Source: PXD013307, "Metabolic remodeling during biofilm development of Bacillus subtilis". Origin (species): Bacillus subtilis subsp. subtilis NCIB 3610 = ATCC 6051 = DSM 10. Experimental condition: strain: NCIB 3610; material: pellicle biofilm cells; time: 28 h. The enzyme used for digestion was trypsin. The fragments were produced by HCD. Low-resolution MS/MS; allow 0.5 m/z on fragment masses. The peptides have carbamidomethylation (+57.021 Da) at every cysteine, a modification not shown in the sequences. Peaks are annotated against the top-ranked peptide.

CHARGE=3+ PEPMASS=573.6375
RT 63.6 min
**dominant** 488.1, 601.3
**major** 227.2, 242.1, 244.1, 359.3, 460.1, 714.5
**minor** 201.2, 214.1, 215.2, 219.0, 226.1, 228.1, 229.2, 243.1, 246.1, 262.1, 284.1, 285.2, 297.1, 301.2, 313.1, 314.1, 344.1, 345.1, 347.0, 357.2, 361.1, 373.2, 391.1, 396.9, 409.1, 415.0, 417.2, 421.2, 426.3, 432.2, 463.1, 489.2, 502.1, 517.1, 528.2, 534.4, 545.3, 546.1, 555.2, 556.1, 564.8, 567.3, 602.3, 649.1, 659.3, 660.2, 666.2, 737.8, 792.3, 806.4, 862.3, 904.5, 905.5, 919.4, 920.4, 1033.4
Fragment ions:
y(2) +AR: 246.1
y(3) +L: 359.3
y(4) +E: 488.1
y(5) +I: 601.3
y(5)^2: 301.2
b(4): 421.2
b(5) +I: 534.4
b(6) +D: 649.1
y(6) or y(12)^2: 714.5
y(4) isotope: 489.2
y(5) isotope: 602.3
Best match: AGYEIDIDQLIELAR, probability 99%
Molecular formula: C76H123N19O26
Backbone bonds with an ion: 7 of 14
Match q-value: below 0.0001
Source protein: DNA polymerase/3'-5' exonuclease PolX (polX, P94544)
Location: 475-489
Protein's organism: Bacillus subtilis